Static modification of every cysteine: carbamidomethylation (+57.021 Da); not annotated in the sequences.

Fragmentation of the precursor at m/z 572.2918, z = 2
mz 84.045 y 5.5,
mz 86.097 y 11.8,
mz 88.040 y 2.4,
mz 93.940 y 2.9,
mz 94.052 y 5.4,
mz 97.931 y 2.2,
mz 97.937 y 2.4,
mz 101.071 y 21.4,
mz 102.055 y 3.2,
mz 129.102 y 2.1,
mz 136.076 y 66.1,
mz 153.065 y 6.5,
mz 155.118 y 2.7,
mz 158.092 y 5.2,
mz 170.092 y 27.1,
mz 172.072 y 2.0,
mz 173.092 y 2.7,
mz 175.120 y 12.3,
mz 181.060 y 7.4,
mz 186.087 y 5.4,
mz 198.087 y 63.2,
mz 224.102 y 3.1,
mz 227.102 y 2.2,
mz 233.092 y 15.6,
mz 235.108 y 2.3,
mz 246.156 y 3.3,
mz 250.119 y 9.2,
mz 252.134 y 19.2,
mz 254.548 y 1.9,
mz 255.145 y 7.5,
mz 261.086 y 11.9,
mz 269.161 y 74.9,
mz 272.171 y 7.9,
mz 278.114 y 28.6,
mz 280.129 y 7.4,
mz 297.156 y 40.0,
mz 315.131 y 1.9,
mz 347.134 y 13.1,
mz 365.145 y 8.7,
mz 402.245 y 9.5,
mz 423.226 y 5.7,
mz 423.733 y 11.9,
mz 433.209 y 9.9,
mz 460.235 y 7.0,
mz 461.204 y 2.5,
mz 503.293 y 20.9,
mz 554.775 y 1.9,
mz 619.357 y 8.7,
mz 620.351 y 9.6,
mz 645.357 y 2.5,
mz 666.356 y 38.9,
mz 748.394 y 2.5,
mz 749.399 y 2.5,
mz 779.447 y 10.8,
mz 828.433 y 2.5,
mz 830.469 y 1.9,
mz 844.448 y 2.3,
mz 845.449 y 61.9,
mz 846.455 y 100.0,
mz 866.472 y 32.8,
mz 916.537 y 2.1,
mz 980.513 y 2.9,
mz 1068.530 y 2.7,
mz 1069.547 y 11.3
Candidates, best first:
- YNSLYTGVAR | 0.99
Theoretical neutral mass: 1142.5720 Da; Precursor mass error: -2.6 ppm; Taxon: Nematostella vectensis; Order not shown by the fragments: G7-V8
Interpreted peaks: 175.120 (y1); 246.156 (y2); 402.245 (y4); 503.293 (y5); 666.356 (y6); 779.447 (y7); 866.472 (y8); 980.513 (y9); 278.114 (b2); 365.145 (b3); 158.092 (y1-NH3); 261.086 (b2-NH3); 347.134 (b3-H2O); 461.204 (b4-NH3); 250.119 (a2); 86.097 (immonium L/I); 136.076 (immonium Y)

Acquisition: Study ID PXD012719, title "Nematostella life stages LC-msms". The biological source of the sample is Nematostella vectensis. Proteolytic enzyme: trypsin. Spectra from Q Exactive, fragmentation method HCD.